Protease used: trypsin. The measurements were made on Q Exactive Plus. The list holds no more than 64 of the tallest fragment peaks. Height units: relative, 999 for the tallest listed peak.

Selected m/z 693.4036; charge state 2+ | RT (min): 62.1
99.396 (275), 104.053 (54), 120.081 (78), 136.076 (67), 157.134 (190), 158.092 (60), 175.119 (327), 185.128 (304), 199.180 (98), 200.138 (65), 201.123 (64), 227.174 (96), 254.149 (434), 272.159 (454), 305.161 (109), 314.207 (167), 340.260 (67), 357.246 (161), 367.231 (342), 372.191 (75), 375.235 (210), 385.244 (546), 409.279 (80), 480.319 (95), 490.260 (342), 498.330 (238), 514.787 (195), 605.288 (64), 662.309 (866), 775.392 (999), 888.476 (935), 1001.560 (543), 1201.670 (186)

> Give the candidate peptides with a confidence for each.
IASLLILGDDLSR
Probability correct: 0.99

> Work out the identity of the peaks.
775.392 y7, 888.476 y8, 662.309 y6, 385.244 b4, 1001.560 y9, 272.159 b3, 254.149 b3-H2O, 367.231 b4-H2O, 490.260 y4, 175.119 y1, 185.128 b2, 498.330 b5, 375.235 y3, 157.134 a2, 1201.670 y11, 314.207 internal SLL, 357.246 a4, 199.180 internal LL-CO, 227.174 internal LL, 480.319 b5-H2O, 340.260 internal LLI, 605.288 y5, 201.123 internal SL, 158.092 y1-NH3

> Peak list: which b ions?
b2, b3, b4 and b5.